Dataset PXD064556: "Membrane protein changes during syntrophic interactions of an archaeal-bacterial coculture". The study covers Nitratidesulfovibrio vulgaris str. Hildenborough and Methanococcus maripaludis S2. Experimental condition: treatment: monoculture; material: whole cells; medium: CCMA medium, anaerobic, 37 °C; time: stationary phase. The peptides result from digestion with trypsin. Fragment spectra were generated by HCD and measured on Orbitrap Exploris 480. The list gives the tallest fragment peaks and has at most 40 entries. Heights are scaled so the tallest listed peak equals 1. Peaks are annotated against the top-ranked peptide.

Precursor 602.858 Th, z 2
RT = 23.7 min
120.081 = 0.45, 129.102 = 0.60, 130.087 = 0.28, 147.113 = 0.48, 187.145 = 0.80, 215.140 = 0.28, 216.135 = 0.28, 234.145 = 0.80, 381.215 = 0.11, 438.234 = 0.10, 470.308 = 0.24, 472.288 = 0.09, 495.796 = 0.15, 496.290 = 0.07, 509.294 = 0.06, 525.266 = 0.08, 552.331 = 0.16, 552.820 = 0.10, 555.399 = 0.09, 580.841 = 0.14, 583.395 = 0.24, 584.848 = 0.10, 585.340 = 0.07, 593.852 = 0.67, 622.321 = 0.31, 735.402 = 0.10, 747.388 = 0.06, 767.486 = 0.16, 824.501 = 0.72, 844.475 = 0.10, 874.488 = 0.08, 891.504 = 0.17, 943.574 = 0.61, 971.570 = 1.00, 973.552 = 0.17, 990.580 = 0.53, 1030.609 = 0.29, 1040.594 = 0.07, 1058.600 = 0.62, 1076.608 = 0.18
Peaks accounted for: 971.570 b9, 234.145 y2, 187.145 a2, 824.501 b8, 593.852 p-H2O++, 1058.600 b10, 943.574 a9, 129.102 y1-H2O, 990.580 y9, 147.113 y1, 120.081 Imm-F, 622.321 y6, 1030.609 a10, 215.140 b2, 130.087 y1-NH3, 216.135 y2-H2O, 583.395 b5, 470.308 b4, 973.552 y9-NH3, 891.504 y8, 552.331 y10++, 767.486 b7, 495.796 y9++, 381.215 y3, 438.234 y4, 735.402 y7, 555.399 a5, 874.488 y8-NH3, 525.266 y5, 1040.594 b10-H2O
Peptide call: TIVRLPSGFSK
Certainty: 99%
Also possible: n/a
Calculated monoisotopic mass: 1203.6976 Da; Explained intensity: 92%; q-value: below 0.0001; Taxon: Methanococcus maripaludis